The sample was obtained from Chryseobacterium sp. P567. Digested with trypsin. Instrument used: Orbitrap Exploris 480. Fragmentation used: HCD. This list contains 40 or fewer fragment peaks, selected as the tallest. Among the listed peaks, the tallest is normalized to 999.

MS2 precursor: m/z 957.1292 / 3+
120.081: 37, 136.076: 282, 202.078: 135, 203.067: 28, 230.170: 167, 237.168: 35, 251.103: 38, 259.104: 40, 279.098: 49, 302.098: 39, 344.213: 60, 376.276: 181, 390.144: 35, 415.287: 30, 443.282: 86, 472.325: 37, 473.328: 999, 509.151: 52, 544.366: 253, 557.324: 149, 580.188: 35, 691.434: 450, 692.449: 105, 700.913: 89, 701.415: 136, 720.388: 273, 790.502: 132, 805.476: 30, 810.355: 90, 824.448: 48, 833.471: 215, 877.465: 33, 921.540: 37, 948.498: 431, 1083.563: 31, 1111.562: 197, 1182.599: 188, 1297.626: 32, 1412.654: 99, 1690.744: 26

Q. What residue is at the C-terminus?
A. Lysine, i.e. K.

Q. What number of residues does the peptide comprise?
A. The peptide has 21 residues.

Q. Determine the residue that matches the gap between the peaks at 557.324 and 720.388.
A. The two peaks differ by 163.064; this matches tyrosine (Y), residue mass 163.063.

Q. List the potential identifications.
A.
1. (tmt)-NVNYIDYAN(deam)DYDSGNMVFAPK(tmt): firm, 99%

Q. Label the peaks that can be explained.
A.
ion	m/z
y1	376.276
y2	473.328
y2(2+)	237.168
y3	544.366
y4	691.434
y5	790.502
y6	921.540
b1	344.213
b2	443.282
b3	557.324
b4	720.388
b5	833.471
b6	948.498
b7	1111.562
b8	1182.599
b9	1297.626
b10	1412.654
b12	1690.744
a2	415.287
a5	805.476
a7	1083.563
DS internal	203.067
DY-CO internal	251.103
SGN internal	259.104
DY internal	279.098
AN(deam)D internal	302.098
SGNM internal	390.144
N(deam)DYD internal	509.151
imm. F	120.081
imm. Y	136.076
intact tag	230.170

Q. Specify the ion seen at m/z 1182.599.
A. The peak at m/z 1182.599 is assigned to b8, which represents the first 8 residues (NVNYIDYA), charge 1+.